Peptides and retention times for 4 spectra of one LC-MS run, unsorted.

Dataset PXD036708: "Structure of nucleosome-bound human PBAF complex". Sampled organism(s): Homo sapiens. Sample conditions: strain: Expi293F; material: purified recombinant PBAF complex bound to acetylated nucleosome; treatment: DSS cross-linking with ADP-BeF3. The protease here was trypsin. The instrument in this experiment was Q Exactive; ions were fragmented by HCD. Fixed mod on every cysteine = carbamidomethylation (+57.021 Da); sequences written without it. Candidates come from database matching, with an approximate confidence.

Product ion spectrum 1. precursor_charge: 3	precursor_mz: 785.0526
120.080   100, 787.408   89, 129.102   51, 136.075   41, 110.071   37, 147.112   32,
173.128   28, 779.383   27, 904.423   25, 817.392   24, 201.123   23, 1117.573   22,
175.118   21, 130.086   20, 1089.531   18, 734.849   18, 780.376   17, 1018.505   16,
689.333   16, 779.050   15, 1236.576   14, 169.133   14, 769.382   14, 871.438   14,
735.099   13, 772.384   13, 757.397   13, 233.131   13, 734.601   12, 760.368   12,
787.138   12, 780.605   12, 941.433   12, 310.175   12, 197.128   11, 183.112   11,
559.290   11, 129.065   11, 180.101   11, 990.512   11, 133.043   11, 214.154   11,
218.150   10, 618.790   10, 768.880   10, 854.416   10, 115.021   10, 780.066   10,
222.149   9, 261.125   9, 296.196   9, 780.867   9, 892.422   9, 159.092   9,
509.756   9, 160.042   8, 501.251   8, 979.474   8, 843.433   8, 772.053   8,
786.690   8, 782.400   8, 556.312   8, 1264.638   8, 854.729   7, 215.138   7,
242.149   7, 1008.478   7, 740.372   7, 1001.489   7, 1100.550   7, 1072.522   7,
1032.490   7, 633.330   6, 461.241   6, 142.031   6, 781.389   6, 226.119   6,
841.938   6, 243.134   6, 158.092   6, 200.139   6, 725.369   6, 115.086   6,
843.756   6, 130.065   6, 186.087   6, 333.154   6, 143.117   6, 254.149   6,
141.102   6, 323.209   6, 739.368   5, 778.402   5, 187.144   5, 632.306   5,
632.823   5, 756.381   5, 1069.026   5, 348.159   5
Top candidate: QIFRPDNFVFGQSGAGNNWAK (confident, 99%)
Interpreted peaks: 120.080 -> imm F | 129.102 -> y1-H2O | 147.112 -> y1 | 779.383 -> prec-NH3³⁺ | 904.423 -> y9 | 817.392 -> y8 | 201.123 -> y2-NH3 | 1117.573 -> b9 | 130.086 -> y1-NH3 | 1018.505 -> b8 | 689.333 -> y6 | 779.050 -> prec-H2O³⁺ | 1236.576 -> y12 | 769.382 -> b13²⁺ M+1 | 871.438 -> b7 | 757.397 -> b6 | 760.368 -> y7 | 559.290 -> b9²⁺ | 990.512 -> a8 | 214.154 -> a2 | 218.150 -> y2 | 618.790 -> y12²⁺ | 768.880 -> b13²⁺ | 854.416 -> b7-NH3 | 159.092 -> imm W | 509.756 -> b8²⁺ | 1264.638 -> b10 | 242.149 -> b2 | 740.372 -> b6-NH3 | 1001.489 -> b8-NH3 | 1100.550 -> b9-NH3 | 1032.490 -> y10 | 633.330 -> b10²⁺ M+1 | 200.139 -> y2-H2O | 725.369 -> b12²⁺ | 186.087 -> internal-GAG | 333.154 -> internal-FGQ | 632.306 -> y5 | 632.823 -> b10²⁺
Recorded at 72.4 min

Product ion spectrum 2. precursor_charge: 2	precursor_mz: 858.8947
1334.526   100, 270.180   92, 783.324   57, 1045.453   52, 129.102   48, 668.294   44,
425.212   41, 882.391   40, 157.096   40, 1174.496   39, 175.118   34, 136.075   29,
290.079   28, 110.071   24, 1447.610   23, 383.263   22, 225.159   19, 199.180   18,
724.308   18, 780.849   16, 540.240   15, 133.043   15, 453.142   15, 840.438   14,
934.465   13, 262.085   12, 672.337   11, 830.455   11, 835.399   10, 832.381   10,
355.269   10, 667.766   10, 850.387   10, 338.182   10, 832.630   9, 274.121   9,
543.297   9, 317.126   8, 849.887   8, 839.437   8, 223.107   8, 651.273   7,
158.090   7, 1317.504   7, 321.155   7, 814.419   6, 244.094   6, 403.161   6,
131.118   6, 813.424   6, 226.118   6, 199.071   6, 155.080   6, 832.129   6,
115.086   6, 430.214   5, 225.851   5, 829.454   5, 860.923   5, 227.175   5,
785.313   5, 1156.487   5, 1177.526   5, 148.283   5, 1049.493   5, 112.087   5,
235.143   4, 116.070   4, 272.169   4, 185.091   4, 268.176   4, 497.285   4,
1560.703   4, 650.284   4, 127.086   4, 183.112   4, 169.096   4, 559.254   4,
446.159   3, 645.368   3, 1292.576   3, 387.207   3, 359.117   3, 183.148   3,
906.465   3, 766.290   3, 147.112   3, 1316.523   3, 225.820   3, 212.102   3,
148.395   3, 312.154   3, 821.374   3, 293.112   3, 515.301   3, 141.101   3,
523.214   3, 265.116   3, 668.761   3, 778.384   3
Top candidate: GVLICEYVDQDSYR (confident, 99%)
Interpreted peaks: 1334.526 -> y10 | 270.180 -> b3 | 783.324 -> y6 | 1045.453 -> y8 | 129.102 -> a2 | 668.294 -> y5 | 425.212 -> y3 | 882.391 -> y7 | 157.096 -> b2 | 1174.496 -> y9 | 175.118 -> y1 | 136.075 -> imm Y | 290.079 -> internal-CE | 1447.610 -> y11 | 383.263 -> b4 | 199.180 -> internal-LI-CO | 724.308 -> y11²⁺ | 780.849 -> y12²⁺ | 540.240 -> y4 | 133.043 -> imm C(cam) | 453.142 -> internal-CEY | 934.465 -> b8 | 262.085 -> internal-CE-CO | 672.337 -> b6 | 835.399 -> b7 | 355.269 -> a4 | 667.766 -> y10²⁺ | 850.387 -> prec-NH3²⁺ | 338.182 -> y2 | 274.121 -> internal-IC | 543.297 -> b5 | 849.887 -> prec-H2O²⁺ | 651.273 -> y5-NH3 | 158.090 -> y1-NH3 | 1317.504 -> y10-NH3 | 321.155 -> y2-NH3 | 403.161 -> internal-ICE | 227.175 -> internal-LI | 1156.487 -> y9-H2O | 1049.493 -> b9 | 112.087 -> imm R-NH3 | 1560.703 -> y12 | 650.284 -> y5-H2O | 1292.576 -> b11 | 387.207 -> internal-LIC | 359.117 -> internal-DQD | 766.290 -> y6-NH3 | 1316.523 -> y10-H2O | 821.374 -> y13-H2O²⁺ | 293.112 -> internal-EY | 515.301 -> a5 | 523.214 -> y4-NH3 | 265.116 -> internal-EY-CO
Recorded at 66.5 min

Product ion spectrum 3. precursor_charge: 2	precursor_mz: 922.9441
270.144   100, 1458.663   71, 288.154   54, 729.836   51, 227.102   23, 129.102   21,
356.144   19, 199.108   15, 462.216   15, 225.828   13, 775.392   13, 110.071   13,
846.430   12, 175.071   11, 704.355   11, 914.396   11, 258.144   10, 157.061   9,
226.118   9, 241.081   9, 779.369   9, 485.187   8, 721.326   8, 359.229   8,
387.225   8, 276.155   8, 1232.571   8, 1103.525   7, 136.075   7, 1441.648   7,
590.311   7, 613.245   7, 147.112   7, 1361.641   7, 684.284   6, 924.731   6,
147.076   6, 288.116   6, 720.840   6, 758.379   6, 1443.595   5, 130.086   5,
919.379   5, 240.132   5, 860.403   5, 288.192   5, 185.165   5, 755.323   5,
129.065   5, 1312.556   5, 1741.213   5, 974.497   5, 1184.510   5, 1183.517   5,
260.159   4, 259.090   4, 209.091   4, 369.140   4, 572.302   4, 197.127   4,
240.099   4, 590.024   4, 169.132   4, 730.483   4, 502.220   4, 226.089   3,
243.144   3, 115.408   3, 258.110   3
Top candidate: SSIVPEEEQAANKGEEK (confident, 99%)
Interpreted peaks: 270.144 -> b3-H2O | 1458.663 -> y13 | 288.154 -> b3 | 729.836 -> y13²⁺ | 227.102 -> internal-PE | 129.102 -> y1-H2O | 356.144 -> internal-PEE | 199.108 -> internal-PE-CO | 462.216 -> y4 | 775.392 -> y7 | 846.430 -> y8 | 175.071 -> b2 | 704.355 -> y6 | 258.144 -> y2-H2O | 157.061 -> b2-H2O | 241.081 -> internal-EE-H2O | 779.369 -> y14²⁺ | 485.187 -> internal-PEEE | 721.326 -> y13-NH3²⁺ | 359.229 -> a4 | 387.225 -> b4 | 276.155 -> y2 | 1232.571 -> y11 | 1103.525 -> y10 | 1441.648 -> y13-NH3 | 590.311 -> y5 | 613.245 -> internal-PEEEQ | 147.112 -> y1 | 684.284 -> internal-PEEEQA | 147.076 -> a2 | 720.840 -> b14²⁺ | 130.086 -> y1-NH3 | 974.497 -> y9 | 260.159 -> a3 | 259.090 -> internal-EE | 209.091 -> internal-PE-H2O | 572.302 -> y5-H2O | 197.127 -> internal-VP | 169.132 -> internal-VP-CO | 243.144 -> internal-NK
Recorded at 21.9 min

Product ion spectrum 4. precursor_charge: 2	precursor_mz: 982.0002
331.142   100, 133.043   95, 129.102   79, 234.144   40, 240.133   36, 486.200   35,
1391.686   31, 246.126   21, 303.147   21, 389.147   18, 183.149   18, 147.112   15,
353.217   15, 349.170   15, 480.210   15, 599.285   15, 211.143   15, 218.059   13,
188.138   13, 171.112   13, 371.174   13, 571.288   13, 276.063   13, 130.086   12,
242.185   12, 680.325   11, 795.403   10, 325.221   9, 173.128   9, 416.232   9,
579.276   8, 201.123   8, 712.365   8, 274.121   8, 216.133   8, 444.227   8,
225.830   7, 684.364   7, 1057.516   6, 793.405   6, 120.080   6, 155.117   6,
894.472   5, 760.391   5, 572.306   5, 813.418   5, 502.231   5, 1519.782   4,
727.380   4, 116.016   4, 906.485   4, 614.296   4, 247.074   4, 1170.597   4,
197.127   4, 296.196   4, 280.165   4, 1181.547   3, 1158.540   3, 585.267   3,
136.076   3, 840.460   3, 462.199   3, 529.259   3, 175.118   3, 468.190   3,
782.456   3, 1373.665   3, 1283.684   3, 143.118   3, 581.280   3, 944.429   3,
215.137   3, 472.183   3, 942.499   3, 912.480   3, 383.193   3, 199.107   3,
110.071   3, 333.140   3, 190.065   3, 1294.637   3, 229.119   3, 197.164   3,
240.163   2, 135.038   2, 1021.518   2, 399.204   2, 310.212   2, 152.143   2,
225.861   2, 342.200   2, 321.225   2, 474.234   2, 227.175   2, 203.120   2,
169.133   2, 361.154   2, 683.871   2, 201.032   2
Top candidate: LGCIKPLCDLLTVMDSK (confident, 99%)
Interpreted peaks: 331.142 -> b3 | 133.043 -> imm C(cam) | 129.102 -> y1-H2O | 234.144 -> y2 | 486.200 -> internal-PLCD | 1391.686 -> y12 | 303.147 -> a3 | 389.147 -> internal-LCD | 147.112 -> y1 | 349.170 -> y3 | 480.210 -> y4 | 599.285 -> internal-PLCDL | 171.112 -> b2 | 371.174 -> internal-PLC | 130.086 -> y1-NH3 | 680.325 -> y6 | 416.232 -> a4 | 579.276 -> y5 | 712.365 -> internal-PLCDLL | 216.133 -> y2-H2O | 444.227 -> b4 | 1057.516 -> b9 | 793.405 -> y7 | 760.391 -> y13²⁺ | 502.231 -> internal-LCDL | 1519.782 -> y13 | 906.485 -> y8 | 1170.597 -> b10 | 1181.547 -> y10 | 462.199 -> y4-H2O | 529.259 -> b9²⁺ | 782.456 -> b7 | 1373.665 -> y12-H2O | 1283.684 -> b11 | 143.118 -> a2 | 1294.637 -> y11 | 1021.518 -> y9 | 342.200 -> internal-DLL | 683.871 -> b12-H2O²⁺
Recorded at 118.7 min